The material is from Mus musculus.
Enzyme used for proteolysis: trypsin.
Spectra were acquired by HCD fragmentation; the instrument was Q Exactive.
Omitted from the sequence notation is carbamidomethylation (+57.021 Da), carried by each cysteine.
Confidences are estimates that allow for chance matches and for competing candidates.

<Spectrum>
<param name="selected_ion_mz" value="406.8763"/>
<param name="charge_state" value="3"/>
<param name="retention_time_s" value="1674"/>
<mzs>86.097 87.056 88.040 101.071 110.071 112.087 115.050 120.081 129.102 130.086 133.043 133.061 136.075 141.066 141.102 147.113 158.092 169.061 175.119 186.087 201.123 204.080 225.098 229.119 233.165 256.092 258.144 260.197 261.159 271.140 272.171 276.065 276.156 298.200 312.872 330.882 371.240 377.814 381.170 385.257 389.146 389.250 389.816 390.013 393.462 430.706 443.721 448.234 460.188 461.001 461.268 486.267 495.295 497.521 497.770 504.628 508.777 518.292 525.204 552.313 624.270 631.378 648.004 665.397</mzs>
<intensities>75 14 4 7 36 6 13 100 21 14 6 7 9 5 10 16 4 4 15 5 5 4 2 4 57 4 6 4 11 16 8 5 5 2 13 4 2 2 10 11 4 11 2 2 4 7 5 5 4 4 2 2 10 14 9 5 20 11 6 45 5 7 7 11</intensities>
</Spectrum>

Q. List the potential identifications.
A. LDCAQLK[GG]EK
Probability correct: 99%

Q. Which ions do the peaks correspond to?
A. 147.113 = y1 +K, 276.156 = y2 +E, 518.292 = y3 +K[GG], 631.378 = y4 +L, 229.119 = b2 +LD, 389.146 = b3 +C, 460.188 = b4 +A, 129.102 = y1-H2O, 130.086 = y1-NH3, 258.144 = y2-H2O, 201.123 = a2, 86.097 = imm(L/I), 88.040 = imm(D), 101.071 = imm(Q), 133.043 = imm(C(cam))

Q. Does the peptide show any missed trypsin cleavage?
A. Missed sites: 0.

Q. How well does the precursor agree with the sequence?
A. With a calculated m/z of 406.8764, the error comes to -0.3 ppm.